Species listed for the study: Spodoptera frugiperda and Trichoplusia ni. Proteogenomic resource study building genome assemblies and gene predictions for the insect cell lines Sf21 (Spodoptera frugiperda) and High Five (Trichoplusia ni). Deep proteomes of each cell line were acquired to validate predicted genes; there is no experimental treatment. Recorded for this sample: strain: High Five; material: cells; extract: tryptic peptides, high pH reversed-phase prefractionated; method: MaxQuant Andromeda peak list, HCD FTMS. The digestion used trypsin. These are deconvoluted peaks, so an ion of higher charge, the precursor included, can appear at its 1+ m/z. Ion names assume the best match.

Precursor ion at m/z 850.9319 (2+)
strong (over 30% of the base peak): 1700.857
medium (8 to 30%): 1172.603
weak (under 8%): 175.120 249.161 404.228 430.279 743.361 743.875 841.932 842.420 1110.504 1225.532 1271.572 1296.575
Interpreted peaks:
m/z 175.120: y1
m/z 430.279: y4
m/z 743.361: y14++
m/z 841.932: parent-H2O++
m/z 842.420: parent-NH3++
m/z 1172.603: y11
m/z 1271.572: b12
m/z 1700.857: parent
Proposed peptide: SKPTDGSTRPEDALAR
Match probability: 90%
PTMs: none | Mass error: +0.2 ppm | Matched intensity: 92% | Bond coverage: 4 of 15 | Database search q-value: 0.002 | Neutral mass: 1699.849 Da | Residues whose order the peaks leave open: S1-K2, P3-D5, G6-D12, A13-A15